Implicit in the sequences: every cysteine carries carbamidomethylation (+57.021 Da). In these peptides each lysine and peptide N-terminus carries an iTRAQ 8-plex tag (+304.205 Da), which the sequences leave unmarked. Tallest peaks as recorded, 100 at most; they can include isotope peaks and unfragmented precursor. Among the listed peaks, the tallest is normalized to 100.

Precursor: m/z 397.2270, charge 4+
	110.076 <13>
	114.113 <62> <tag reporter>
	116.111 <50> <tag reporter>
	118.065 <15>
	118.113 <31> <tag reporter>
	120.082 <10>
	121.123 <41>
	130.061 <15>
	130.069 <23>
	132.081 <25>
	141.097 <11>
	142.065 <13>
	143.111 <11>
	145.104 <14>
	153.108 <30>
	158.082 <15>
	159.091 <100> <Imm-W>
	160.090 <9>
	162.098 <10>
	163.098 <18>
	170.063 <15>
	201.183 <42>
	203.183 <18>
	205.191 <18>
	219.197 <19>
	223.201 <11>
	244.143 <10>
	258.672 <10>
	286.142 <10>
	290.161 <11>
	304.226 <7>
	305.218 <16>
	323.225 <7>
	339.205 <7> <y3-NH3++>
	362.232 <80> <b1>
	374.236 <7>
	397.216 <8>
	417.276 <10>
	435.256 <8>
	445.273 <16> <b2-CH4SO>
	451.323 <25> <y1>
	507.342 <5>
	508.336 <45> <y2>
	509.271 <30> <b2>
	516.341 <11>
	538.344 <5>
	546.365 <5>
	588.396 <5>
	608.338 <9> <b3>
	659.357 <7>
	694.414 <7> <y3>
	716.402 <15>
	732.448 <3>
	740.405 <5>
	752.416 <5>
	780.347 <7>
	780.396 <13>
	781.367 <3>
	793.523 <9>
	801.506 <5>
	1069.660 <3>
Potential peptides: {"GM[Oxidation]VNGLWGK": "98%"}
Formula: C57[13C]14H116N18[15N]2O18S
Monoisotopic mass: 1584.8908 Da
Share of listed intensity explained: 43%
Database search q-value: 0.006
Protein match: Globin A1 (GLNA1, M3WVZ4)
Order not fixed by the main ion series: N4-L6

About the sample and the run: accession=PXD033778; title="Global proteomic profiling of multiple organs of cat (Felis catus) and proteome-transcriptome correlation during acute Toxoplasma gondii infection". This sample is of Felis catus origin. The sample: time: 7 days post-infection. Peptides were produced with trypsin as the protease. Measured on TripleTOF 5600.